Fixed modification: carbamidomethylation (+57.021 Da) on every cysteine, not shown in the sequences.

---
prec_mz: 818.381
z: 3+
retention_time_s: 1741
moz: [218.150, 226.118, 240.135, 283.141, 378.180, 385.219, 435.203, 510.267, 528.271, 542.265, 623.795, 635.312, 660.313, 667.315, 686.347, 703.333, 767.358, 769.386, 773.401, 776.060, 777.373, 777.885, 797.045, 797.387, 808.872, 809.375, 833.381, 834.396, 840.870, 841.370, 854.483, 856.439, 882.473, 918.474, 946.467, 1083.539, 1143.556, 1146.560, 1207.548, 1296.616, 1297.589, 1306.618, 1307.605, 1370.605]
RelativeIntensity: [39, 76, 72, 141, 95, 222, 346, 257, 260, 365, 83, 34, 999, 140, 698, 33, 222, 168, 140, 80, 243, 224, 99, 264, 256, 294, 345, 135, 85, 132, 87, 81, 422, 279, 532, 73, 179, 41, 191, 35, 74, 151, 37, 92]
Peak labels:
218.150,y(2)
378.180,y(3)
435.203,y(4)
660.313,y(6)
773.401,y(7)
1207.548,y(11)
1370.605,y(12)
385.219,b(3)
686.347,b(6)
833.381,b(7)
946.467,b(8)
1083.539,b(9)
542.265,b(9)++
623.795,b(10)++
667.315,b(11)++
767.358,b(13)++
840.870,b(14)++
856.439,y(8)-CH4SO
1306.618,y(12)-CH4SO
769.386,b(7)-CH4SO
882.473,b(8)-CH4SO
918.474,a(8)
797.045,prec-CH4SO+++
226.118,internal PQ
283.141,internal PQG
841.370,b(14)++ isotope
Best hit: RIDSVDM[+15.9949]IHYSAEM[+15.9949]LPQGCAK
Posterior probability: 0.99
Chemical formula: C102H165N29O35S3
Calculated mass: 2452.1185 Da
Share of listed intensity explained: 70%
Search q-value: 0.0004
Protein: Uncharacterized protein (LMXM_23_0640, E9AW79)
Residues: 249-269
Protein's organism: Leishmania mexicana
Residues whose order the peaks leave open: R1-D3, S4-D6, A12-E13, P16-Q17, A20-K21

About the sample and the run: The material is from Leishmania mexicana MHOM/GT/2001/U1103. The study defines the protein composition of the Leishmania mexicana promastigote flagellum. Promastigotes were deflagellated by calcium shock and mechanical shearing; isolated flagella and deflagellated cell bodies were each split into detergent-soluble and detergent-insoluble fractions, and the four fractions were compared by label-free spectral index quantitation (SINQ) to find proteins enriched in each. For digestion, trypsin was used. For these measurements the instrument was Q Exactive.